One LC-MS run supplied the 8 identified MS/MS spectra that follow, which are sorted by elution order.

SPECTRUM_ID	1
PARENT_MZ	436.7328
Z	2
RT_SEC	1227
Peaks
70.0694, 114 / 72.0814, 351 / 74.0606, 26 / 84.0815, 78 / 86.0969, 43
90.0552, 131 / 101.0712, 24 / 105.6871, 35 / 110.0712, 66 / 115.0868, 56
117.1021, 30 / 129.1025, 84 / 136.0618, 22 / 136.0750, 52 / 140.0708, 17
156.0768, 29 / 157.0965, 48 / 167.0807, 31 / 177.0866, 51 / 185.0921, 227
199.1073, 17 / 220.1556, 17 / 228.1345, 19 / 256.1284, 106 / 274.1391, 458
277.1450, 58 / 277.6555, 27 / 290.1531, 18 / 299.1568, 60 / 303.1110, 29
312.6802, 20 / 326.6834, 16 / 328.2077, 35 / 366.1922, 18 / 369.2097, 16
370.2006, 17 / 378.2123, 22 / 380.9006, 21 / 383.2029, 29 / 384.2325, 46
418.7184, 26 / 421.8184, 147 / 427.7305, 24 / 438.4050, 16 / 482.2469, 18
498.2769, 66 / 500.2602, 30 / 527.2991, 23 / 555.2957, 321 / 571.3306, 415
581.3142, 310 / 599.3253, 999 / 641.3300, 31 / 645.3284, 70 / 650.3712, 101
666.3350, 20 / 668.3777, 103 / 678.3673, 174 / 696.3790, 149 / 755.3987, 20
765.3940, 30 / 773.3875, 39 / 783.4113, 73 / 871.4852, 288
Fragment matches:
ion	m/z
y1	90.06
y2	177.09
y3	274.14
y7	645.33
y8	773.39
b2	228.13
b3	384.23
b5	498.28
b6	599.33
b7	696.38
b8	783.41
y3-H2O	256.13
b6-H2O	581.31
b7-H2O	678.37
b8-H2O	765.39
b8-H2O 2+	383.20
a6	571.33
a7	668.38
prec-H2O 2+	427.73
internal PS-CO	157.10
internal PS-H2O	167.08
internal PS	185.09
internal TP	199.11
V immonium	72.08
T immonium	74.06
Q immonium	101.07
Possible identities:
1. VQRGGTPSA, probability 99%
Mass error: -0.2 ppm

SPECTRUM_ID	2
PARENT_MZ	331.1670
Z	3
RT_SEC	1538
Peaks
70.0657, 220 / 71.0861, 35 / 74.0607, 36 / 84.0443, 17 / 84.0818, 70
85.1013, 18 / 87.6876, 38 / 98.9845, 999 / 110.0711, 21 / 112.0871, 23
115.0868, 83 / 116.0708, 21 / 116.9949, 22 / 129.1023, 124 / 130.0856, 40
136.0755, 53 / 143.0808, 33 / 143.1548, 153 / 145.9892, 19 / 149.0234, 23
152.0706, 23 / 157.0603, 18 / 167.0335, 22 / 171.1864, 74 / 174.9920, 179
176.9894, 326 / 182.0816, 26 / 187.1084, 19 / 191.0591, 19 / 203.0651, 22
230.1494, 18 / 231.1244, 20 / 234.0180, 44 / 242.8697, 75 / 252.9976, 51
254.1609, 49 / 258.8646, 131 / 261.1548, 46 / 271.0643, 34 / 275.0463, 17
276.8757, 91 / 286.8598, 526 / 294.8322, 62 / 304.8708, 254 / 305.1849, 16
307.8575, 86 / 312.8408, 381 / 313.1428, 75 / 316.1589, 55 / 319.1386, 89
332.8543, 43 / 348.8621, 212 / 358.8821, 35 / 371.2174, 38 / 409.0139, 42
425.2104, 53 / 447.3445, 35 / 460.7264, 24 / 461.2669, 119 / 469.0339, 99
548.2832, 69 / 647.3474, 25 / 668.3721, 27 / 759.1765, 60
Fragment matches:
ion	m/z
y1	182.08
y2	319.14
y4	548.28
y5	647.35
y7 2+	425.21
y8 2+	460.73
b2	143.08
a2	115.09
T immonium	74.06
K-NH3 immonium	84.08
H immonium	110.07
Y immonium	136.08
Possible identities:
1. AASDVTKHY, probability 90%
Mass error: +2.1 ppm | Source protein: Serine/threonine-protein kinase SBK1 (SBK1, Q52WX2)

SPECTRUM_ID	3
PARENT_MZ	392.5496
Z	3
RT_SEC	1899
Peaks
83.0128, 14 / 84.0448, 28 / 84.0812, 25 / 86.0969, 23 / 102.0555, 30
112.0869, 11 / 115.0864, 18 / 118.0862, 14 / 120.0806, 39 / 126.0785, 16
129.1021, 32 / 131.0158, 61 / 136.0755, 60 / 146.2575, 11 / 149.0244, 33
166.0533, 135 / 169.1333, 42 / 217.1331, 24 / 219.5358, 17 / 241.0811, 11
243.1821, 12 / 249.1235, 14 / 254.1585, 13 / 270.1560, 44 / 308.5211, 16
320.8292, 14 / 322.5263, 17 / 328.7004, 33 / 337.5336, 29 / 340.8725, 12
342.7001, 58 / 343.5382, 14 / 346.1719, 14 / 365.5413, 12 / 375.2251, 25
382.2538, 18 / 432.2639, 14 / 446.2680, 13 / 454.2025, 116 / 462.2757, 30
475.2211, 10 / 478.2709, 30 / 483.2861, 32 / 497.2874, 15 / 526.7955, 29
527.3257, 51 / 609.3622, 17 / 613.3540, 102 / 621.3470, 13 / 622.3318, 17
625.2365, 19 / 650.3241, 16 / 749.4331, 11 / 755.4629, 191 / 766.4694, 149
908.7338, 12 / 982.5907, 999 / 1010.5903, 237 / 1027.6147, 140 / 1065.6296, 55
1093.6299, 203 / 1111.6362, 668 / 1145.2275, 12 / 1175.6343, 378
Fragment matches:
ion	m/z
y1	166.05
b2	254.16
b4 2+	270.16
b6	766.47
b7 2+	432.26
b8	1010.59
y2-CH4SO	249.12
b5-NH3	621.35
b6-NH3 2+	375.23
b8-NH3 2+	497.29
a8	982.59
prec	1175.63
E-H2O immonium	84.04
K-NH3 immonium	84.08
E immonium	102.06
R-NH3 immonium	112.09
F immonium	120.08
Possible identities:
1. RPERVKPFM(ox), probability 99%
Mass error: -1.0 ppm | Source protein: Translationally-controlled tumor protein (TPT1, P13693)

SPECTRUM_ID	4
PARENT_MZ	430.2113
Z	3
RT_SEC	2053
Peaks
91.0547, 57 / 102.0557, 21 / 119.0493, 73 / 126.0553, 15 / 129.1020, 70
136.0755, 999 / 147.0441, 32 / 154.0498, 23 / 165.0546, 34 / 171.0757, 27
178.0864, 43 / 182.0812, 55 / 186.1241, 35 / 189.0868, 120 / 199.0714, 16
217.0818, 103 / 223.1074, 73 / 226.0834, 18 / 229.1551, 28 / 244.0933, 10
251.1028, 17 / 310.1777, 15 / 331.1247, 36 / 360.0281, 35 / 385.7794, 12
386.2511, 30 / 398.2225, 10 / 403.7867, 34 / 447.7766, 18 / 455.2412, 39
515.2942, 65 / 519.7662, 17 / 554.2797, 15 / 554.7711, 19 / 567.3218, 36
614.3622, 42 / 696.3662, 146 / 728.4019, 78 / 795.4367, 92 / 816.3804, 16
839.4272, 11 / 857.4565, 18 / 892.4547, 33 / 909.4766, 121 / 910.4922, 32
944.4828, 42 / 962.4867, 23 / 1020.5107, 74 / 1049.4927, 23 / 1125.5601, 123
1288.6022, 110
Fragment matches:
ion	m/z
y1	182.08
y2	310.18
y4	567.32
y5	696.37
y6	795.44
y6 2+	398.22
y7	909.48
y7 2+	455.24
y8 2+	519.77
y9	1125.56
b2	251.10
b9 2+	554.28
y7-NH3	892.45
y8-H2O	1020.51
y9-NH3 2+	554.77
a2	223.11
internal SE-CO	189.09
internal SE-H2O	199.07
internal SE	217.08
internal EN-H2O	226.08
internal EN	244.09
internal SEN	331.12
internal RTK	386.25
internal ERTK	515.29
E immonium	102.06
Y immonium	136.08
Possible identities:
1. YSENVERTKY, probability 99%
Mass error: +2.0 ppm | Source protein: Protein TANC2 (TANC2, Q9HCD6)

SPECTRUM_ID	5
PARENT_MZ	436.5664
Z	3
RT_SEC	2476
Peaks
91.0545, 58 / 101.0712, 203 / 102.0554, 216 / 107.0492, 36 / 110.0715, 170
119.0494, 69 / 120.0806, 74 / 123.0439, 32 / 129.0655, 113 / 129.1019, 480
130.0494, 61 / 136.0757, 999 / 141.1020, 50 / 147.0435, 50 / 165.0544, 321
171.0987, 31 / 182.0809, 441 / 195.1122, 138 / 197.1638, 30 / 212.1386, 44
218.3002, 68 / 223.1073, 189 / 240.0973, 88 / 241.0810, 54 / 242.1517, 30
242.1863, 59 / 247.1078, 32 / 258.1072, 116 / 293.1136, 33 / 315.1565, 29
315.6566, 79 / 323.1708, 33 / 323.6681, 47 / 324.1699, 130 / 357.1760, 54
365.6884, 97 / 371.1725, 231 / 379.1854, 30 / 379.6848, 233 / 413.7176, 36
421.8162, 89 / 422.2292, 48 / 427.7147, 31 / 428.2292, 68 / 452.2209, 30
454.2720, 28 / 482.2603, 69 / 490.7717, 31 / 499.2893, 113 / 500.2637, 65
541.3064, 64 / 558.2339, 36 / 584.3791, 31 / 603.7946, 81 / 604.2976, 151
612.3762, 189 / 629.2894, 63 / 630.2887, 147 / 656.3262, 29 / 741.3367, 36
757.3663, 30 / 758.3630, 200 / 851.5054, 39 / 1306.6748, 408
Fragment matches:
ion	m/z
y1	182.08
b2	242.19
b4	499.29
b5	612.38
y2-H2O	293.11
b4-NH3	482.26
b7-H2O	851.51
b8-NH3 2+	490.77
a5	584.38
Q immonium	101.07
E immonium	102.06
Y immonium	136.08
Possible identities:
1. KLQEIKEQEY, probability 90%
Mass error: +0.4 ppm | Source protein: Citron Rho-interacting kinase (CIT, O14578)

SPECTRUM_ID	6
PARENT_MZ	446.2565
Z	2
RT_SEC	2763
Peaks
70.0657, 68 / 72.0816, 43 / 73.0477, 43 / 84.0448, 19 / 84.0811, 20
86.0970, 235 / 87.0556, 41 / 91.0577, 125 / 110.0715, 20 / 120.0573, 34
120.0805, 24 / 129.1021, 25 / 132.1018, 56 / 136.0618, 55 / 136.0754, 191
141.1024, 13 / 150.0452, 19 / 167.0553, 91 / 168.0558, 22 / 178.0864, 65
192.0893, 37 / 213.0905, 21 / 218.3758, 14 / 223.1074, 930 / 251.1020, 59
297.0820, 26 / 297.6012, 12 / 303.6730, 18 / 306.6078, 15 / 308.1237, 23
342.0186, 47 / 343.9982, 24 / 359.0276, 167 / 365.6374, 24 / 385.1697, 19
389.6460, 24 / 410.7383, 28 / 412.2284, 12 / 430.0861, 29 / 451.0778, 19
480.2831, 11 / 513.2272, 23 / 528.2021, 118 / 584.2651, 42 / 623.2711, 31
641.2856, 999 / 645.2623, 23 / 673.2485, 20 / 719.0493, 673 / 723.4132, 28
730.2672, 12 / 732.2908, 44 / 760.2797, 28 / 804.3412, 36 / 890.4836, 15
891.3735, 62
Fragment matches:
ion	m/z
y1	132.10
y5	480.28
y7	723.41
y8 2+	410.74
b4	412.23
b6 2+	303.67
a2	141.10
P immonium	70.07
L/I immonium	86.10
Possible identities:
1. APSRPPPGL, probability 90%
Mass error: +1.2 ppm | Source protein: Trinucleotide repeat-containing gene 6A protein (TNRC6A, Q8NDV7)

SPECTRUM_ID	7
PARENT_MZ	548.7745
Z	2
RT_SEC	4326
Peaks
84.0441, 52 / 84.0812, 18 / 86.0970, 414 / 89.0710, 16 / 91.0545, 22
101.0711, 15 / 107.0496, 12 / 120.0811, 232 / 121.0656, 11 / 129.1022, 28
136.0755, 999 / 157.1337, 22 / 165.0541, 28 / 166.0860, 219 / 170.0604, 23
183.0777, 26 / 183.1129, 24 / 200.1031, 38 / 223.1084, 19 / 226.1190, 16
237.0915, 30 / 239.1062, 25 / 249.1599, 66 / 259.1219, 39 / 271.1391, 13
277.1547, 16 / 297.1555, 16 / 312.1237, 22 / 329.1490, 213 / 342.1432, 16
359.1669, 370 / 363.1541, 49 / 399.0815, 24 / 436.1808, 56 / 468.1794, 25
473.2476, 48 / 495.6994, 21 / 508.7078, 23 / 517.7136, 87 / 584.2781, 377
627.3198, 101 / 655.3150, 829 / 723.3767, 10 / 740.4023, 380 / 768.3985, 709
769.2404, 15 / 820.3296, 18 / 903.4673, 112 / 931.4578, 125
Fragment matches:
ion	m/z
y1	166.09
y2	329.15
b3	359.17
b5	584.28
b6	655.32
b7	768.40
b8	931.46
b3-NH3	342.14
a6	627.32
a7	740.40
a8	903.47
internal QA	200.10
internal PQ	226.12
internal LY-CO	249.16
internal LY	277.15
internal PQA	297.16
Q-NH3 immonium	84.04
L/I immonium	86.10
Q immonium	101.07
F immonium	120.08
Y immonium	136.08
Possible identities:
1. RSDPQALYF, probability 99%
Mass error: -0.4 ppm | Source protein: Proprotein convertase subtilisin/kexin type 6 (PCSK6, P29122)

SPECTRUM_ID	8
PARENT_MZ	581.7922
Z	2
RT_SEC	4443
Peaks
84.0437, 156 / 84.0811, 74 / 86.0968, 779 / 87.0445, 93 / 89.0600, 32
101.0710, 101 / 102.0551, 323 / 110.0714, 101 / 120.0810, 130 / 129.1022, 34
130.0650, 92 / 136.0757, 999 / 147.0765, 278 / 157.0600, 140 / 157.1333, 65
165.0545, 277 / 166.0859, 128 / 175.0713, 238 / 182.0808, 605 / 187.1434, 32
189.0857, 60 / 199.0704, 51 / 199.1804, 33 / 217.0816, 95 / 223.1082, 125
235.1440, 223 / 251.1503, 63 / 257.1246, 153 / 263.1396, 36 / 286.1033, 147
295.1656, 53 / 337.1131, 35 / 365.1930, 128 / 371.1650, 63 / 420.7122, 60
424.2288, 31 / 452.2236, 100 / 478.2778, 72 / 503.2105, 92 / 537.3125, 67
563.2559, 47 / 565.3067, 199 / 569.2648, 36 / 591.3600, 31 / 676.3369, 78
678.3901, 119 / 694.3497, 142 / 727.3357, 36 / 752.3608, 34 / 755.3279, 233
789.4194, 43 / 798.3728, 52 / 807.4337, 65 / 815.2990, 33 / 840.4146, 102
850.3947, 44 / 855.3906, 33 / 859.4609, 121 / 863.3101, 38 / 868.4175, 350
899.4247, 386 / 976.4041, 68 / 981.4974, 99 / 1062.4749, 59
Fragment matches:
ion	m/z
y1	182.08
y2	295.17
y7	859.46
b2	175.07
b7	755.33
b8	868.42
b9	981.50
b2-H2O	157.06
b3-H2O	286.10
b8-H2O	850.39
a2	147.08
a7	727.34
a8	840.41
internal SE-CO	189.09
internal SE-H2O	199.07
internal SE	217.08
internal HL	251.15
internal LNH	365.19
internal SLNH	452.22
internal LNHL	478.28
E-H2O immonium	84.04
L/I immonium	86.10
E immonium	102.06
H immonium	110.07
Y immonium	136.08
Possible identities:
1. SSESLNHLLY, probability 99%
Mass error: +2.8 ppm | Source protein: DNA-dependent protein kinase catalytic subunit (PRKDC, P78527)

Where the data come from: The sample derives from Homo sapiens. The workflow contained no protease digestion step. Spectra from orbitrap.